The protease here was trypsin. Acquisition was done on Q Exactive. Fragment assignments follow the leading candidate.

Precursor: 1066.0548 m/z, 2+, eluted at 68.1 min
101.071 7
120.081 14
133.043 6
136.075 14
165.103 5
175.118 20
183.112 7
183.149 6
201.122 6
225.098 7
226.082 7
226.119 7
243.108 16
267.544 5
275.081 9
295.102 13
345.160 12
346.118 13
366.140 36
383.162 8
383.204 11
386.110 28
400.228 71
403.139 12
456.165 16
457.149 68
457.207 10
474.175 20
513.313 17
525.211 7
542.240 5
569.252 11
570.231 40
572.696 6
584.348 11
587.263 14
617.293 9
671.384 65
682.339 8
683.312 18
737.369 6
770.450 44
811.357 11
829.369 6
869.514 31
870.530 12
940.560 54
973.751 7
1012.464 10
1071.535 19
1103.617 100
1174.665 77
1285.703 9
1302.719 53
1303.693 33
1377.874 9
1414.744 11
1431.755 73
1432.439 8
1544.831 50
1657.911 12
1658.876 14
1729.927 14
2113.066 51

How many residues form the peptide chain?
Number of residues: 19.

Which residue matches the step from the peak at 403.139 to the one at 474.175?
The step is 71.036; alanine (A) has residue mass 71.037 and matches it.

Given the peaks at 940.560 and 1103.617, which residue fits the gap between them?
The spacing comes out at 163.057. That corresponds to tyrosine (Y), residue mass 163.063.

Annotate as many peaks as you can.
* 175.118 = y1
* 400.228 = y3
* 513.313 = y4
* 584.348 = y5
* 671.384 = y6
* 770.450 = y7
* 869.514 = y8
* 940.560 = y9
* 1103.617 = y10
* 1174.665 = y11
* 1302.719 = y12
* 1431.755 = y13
* 1544.831 = y14
* 1657.911 = y15
* 243.108 = b2
* 403.139 = b3
* 474.175 = b4
* 587.263 = b5
* 383.204 = y3-NH3
* 1285.703 = y12-NH3
* 1414.744 = y13-NH3
* 225.098 = b2-H2O
* 226.082 = b2-NH3
* 386.110 = b3-NH3
* 456.165 = b4-H2O
* 457.149 = b4-NH3
* 569.252 = b5-H2O
* 570.231 = b5-NH3
* 682.339 = b6-H2O
* 683.312 = b6-NH3
* 101.071 = a1
* 226.119 = int. PQ
* 275.081 = int. NC(cam)
* 345.160 = int. C(cam)AL
* 346.118 = int. NC(cam)A
* 133.043 = imm C(cam)
* 136.075 = imm Y

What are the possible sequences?
QNC(cam)ALLEQAYAVVSALPQR
P(correct): 99%

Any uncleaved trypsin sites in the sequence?
Missed cleavages: none.

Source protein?
Obscurin (Obscn, A2AAJ9), residues 6804 to 6822.

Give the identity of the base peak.
For m/z 1103.617, the assignment is y10: the last 10 residues (YAVVSALPQR), charge 1+.